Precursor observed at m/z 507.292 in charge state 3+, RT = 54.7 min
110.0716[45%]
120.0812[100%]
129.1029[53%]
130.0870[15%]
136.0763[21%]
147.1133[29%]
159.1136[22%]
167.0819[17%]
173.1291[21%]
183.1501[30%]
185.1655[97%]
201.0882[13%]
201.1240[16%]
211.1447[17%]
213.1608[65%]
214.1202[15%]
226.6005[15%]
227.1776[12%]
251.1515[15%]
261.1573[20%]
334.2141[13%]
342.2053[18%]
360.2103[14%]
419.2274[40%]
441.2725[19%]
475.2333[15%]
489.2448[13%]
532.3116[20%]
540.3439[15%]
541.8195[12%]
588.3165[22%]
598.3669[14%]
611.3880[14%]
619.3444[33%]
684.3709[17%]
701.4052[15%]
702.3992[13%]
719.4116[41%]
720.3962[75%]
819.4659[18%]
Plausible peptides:
  VNNFILVTSLGTNK - 99%
Modified residues: none
Elemental formula: C68H114N18O21
Theoretical neutral mass: 1518.8406 Da
Share of listed intensity explained: 66%
Bonds covered: 10 of 13
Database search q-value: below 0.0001
Observed mass: 1518.854 Da
Labelled peaks: imm. F 120.0812, y1-H2O 129.1029, y1-NH3 130.0870, y1 147.1133, internal VT-CO 173.1291, internal LV-CO 185.1655, internal VT 201.1240, internal LV 213.1608, b2 214.1202, internal IL 227.1776, y2 261.1573, y4 419.2274, b4 475.2333, internal NNFI 489.2448, y5 532.3116, b5 588.3165, y6 619.3444, b6-NH3 684.3709, b6 701.4052, y7 720.3962, y8 819.4659

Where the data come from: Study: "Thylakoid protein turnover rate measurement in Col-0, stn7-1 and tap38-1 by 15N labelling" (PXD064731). Biological source: Arabidopsis thaliana. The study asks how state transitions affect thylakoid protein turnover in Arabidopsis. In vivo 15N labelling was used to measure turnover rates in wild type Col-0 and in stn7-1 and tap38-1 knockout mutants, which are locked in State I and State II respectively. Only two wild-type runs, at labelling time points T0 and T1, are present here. Enzyme used for proteolysis: trypsin. Which instrument and fragmentation? Orbitrap Exploris 240 and HCD.